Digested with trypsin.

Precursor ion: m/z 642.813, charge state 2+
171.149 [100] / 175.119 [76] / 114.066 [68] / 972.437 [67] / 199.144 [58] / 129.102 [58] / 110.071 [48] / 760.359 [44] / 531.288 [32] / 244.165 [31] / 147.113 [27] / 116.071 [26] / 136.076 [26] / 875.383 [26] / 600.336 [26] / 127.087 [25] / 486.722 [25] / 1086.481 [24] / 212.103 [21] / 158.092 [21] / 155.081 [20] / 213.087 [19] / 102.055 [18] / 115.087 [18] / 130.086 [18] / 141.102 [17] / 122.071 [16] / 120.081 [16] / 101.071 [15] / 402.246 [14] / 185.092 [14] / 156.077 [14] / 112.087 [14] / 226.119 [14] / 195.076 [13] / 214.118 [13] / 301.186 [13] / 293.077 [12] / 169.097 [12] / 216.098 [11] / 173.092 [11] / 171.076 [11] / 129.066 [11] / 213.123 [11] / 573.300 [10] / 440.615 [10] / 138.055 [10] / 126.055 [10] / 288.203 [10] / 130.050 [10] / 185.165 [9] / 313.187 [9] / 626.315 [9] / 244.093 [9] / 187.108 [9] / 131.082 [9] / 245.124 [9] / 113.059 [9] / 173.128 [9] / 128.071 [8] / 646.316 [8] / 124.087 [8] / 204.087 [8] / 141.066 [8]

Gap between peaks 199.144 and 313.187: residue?
The observed gap, 114.043, agrees with the residue mass of asparagine (N), 114.043.

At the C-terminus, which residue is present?
The residue is arginine (R).

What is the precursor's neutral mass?
Result 1283.611 Da; calc: (m/z − 1.00728) × 2.

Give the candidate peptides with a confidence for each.
VVNPDNDENLR
How sure: very high

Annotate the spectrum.
a(2) 171.149
y(1) 175.119
y(8) 972.437
b(2) 199.144
y(6) 760.359
y(4) 531.288
y(7) 875.383
y(8)++ 486.722
y(9) 1086.481
y(1)-NH3 158.092
Imm-E 102.055
y(3) 402.246
Imm-R-NH3 112.087
y(2) 288.203
b(3) 313.187
y(5) 646.316

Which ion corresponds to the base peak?
The ion a(2) gives the peak at m/z 171.149; it corresponds to the first 2 residues (VV), charge 1+, minus CO.